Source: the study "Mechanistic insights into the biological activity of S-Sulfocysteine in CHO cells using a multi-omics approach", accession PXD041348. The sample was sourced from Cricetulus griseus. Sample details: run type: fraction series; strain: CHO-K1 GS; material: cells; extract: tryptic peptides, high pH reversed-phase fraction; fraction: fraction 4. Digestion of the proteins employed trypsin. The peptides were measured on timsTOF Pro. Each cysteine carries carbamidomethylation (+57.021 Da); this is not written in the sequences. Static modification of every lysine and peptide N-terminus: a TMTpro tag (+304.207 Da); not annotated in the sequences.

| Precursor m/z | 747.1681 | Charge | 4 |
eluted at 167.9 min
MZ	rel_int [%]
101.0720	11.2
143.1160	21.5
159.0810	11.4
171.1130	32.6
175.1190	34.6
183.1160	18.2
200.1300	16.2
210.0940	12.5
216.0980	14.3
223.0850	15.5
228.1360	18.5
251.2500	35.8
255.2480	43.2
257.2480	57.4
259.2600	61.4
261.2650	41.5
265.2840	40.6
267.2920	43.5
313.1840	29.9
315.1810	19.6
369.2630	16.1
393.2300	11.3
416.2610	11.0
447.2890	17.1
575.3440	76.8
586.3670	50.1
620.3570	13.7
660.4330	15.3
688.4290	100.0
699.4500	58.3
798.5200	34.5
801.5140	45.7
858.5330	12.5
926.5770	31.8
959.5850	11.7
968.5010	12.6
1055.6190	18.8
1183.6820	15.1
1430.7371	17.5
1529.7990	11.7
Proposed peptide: AAQLIGTCSQNVAAIQEQVLGLGALR
P(correct): 99%
Lower-ranked matches: n/a
PTMs: only the fixed ones
Molecular formula: C122[13C]7H222N36[15N]2O40S
Monoisotopic mass: 2984.6402 Da
Precursor mass error: +1.0 ppm
Precursor neutral mass: 2984.643 Da
Order not shown by the fragments: A1-A2, C8-I15, G21-L22, G23-L25
Peak assignments: 101.0720 [Q immonium], 143.1160 [int IG-CO], 171.1130 [int IG], 175.1190 [y1], 216.0980 [int SQ], 228.1360 [int QV], 313.1840 [int AQL], 416.2610 [y4], 447.2890 [b2], 575.3440 [b3], 586.3670 [y6], 660.4330 [a4], 688.4290 [b4], 699.4500 [y7], 798.5200 [y8], 801.5140 [b5], 858.5330 [b6], 926.5770 [y9], 959.5850 [b7], 1055.6190 [y10], 1183.6820 [y11], 1430.7371 [b11-H2O], 1529.7990 [b12-H2O]